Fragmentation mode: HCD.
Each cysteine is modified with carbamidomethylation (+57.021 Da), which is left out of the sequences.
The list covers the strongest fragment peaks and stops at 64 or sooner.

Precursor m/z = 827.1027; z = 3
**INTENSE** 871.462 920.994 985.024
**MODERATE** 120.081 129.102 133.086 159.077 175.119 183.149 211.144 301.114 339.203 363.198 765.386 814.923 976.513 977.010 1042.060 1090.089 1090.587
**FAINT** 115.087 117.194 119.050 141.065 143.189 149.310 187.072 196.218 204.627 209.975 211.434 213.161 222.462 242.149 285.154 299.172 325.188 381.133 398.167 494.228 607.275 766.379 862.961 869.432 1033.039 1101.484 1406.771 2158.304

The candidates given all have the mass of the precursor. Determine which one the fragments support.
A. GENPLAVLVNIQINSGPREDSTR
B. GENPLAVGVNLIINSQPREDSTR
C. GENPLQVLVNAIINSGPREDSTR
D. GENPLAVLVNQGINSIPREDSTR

Candidate C, GENPLQVLVNAIINSGPREDSTR. Ion matches (b and y): 8 for A, 9 for B, 11 for C and 8 for D.

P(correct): 99%
Peak identities:
  159.077 a2
  175.119 y1
  183.149 int PL-28
  187.072 b2
  211.144 int PL
  213.161 int VL
  242.149 int LQ
  285.154 int VNA
  299.172 int NAI
  301.114 b3
  325.188 int NPL
  339.203 int PLQ
  363.198 y3
  398.167 b4
  494.228 b5-17
  765.386 y14(2+)
  814.923 y15(2+)
  871.462 y16(2+)
  920.994 y17(2+)
  976.513 y18-17(2+)
  977.010 y18-17(2+) isotope
  985.024 y18(2+)
  1090.089 y20(2+)
  1101.484 y10-17